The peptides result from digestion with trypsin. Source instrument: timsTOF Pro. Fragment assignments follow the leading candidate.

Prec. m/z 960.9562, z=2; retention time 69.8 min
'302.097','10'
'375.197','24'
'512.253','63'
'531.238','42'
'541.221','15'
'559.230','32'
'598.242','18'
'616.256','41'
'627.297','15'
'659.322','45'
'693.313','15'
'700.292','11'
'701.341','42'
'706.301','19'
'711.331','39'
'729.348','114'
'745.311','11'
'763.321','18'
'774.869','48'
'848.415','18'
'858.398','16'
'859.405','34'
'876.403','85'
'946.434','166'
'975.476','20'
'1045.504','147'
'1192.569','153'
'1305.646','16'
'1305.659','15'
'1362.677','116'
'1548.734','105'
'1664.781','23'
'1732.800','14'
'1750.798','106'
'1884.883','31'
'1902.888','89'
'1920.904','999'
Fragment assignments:
- y3 +EAR, 375.20
- y4 +H, 512.25
- y5 +F, 659.32
- y7 +EA, 859.41
- y8 +S, 946.43
- y9 +V, 1045.50
- y10 +F, 1192.57
- y11 +L, 1305.66
- y12 +G, 1362.68
- y14 +GE, 1548.73
- y14^2, 774.87
- y16 +SD, 1750.80
- b6, 559.23
- b7 +G, 616.26
- b8 +L, 729.35
- b9 +F, 876.40
- b10 +V, 975.48
- y16-H2O, 1732.80
- b6-H2O, 541.22
- b7-H2O, 598.24
- b8-H2O, 711.33
- b9-H2O, 858.40
- a6, 531.24
- a8, 701.34
- a9, 848.42
- prec, 1920.90
- int DGE, 302.10
Interpretation: GISDGEGLFVSEAFHEAR - 0.99
Elemental formula: C84H125N23O29 | Precursor mass error: -1.8 ppm | Intensity explained: 91% | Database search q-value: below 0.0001